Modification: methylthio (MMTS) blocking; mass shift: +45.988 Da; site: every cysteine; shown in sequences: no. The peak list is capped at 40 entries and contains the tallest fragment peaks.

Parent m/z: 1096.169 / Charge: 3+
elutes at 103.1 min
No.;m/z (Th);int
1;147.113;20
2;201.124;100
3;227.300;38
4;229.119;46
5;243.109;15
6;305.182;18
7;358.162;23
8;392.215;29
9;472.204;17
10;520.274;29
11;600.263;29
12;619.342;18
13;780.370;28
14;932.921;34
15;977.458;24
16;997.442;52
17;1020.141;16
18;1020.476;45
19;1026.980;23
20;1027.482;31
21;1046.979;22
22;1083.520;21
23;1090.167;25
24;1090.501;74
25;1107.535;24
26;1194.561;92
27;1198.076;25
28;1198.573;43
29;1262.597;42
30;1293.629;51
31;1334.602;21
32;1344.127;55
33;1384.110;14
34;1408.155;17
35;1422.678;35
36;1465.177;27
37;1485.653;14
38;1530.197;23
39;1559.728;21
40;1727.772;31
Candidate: not identified
Precursor neutral mass: 3285.485 Da

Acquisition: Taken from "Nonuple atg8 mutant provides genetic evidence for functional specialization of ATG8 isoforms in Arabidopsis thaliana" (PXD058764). This sample is of Arabidopsis thaliana origin. Sample conditions: strain: Col-0; material: seedlings, 7-day-old; extract: streptavidin pull-down of biotinylated proteins, on-bead trypsin digest. Digestion was done with trypsin. Acquisition: HCD on Orbitrap Exploris 480.